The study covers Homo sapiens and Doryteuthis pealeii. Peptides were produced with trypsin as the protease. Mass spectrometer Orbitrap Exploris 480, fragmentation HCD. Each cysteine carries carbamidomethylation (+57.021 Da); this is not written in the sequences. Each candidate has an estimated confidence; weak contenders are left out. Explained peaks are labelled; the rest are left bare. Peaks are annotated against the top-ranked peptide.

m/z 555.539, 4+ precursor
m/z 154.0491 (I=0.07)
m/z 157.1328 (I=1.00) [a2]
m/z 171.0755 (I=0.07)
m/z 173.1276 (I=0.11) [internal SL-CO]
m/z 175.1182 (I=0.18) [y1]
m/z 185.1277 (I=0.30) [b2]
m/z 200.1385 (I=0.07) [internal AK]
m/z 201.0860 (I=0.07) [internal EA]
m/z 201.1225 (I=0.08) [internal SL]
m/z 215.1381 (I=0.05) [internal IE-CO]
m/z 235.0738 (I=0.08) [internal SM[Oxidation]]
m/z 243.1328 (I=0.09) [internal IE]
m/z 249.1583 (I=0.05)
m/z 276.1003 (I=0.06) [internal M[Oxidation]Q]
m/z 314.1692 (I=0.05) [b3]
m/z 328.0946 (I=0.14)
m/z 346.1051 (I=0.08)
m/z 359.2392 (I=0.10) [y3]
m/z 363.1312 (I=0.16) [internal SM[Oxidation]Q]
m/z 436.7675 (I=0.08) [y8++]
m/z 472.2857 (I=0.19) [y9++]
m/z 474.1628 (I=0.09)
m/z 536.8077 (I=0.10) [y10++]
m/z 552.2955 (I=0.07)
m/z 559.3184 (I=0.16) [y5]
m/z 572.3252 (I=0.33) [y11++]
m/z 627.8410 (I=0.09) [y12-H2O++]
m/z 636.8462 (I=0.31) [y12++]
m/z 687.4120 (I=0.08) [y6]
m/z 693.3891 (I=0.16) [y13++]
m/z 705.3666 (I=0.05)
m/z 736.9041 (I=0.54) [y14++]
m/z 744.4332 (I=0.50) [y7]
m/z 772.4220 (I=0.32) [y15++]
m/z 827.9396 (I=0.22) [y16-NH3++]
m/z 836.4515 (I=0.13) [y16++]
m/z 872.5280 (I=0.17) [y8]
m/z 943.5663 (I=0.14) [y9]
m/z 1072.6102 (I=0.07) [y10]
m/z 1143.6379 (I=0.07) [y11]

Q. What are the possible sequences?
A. AIESM[Oxidation]QASLEAEAKGKAEALR (99%)

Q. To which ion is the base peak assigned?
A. m/z 157.1328 is labelled a2, which refers to the first 2 residues (AI), charge 1+, minus CO.

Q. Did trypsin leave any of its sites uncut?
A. Yes; the enzyme missed 2, after K14 and K16.

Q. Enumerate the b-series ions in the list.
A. b2 and b3.

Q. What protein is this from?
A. Myosin heavy chain isoform C (MYH, G4V4Y8, Doryteuthis pealeii), residues 1593 to 1613; number of other genes with the same peptide: 1.